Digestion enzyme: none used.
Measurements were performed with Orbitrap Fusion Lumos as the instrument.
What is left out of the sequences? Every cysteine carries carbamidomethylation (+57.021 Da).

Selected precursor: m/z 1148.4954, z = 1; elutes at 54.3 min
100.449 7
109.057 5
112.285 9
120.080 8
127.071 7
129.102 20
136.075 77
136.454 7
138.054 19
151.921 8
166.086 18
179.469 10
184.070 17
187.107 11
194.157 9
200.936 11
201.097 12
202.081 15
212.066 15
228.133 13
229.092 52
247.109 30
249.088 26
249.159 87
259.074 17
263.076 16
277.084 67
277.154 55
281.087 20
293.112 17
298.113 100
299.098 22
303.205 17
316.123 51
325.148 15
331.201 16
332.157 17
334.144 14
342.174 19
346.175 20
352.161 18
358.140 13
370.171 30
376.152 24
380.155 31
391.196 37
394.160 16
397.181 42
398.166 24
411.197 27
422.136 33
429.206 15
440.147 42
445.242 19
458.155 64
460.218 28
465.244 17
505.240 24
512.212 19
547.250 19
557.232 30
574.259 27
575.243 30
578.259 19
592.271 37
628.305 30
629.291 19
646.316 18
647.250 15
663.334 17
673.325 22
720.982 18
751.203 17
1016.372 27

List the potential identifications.
1) YLNNSVM(+15.99)EY, probability 99%

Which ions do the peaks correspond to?
298.11,int. NNS-H2O
249.16,a2
136.08,immonium Y
458.16,y3
277.15,b2
316.12,int. NNS
440.15,y3-H2O
391.20,b3
592.27,b5
575.24,b5-NH3
557.23,y4
574.26,b5-H2O
376.15,int. VM(+15.99)E
505.24,b4
673.33,b6-H2O
342.17,int. LNN
293.11,y2-H2O
394.16,y3-CH4SO
429.21,int. LNNS
334.14,int. SVM(+15.99)
358.14,int. VM(+15.99)E-H2O

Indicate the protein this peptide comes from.
Cyclin-H (CCNH, P51946, Homo sapiens), residues 91 to 99.

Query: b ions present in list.
b2, b3, b4 and b5.

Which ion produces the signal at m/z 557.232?
That's y4 at m/z 557.232, in other words the last 4 residues (VMEY), charge 1+.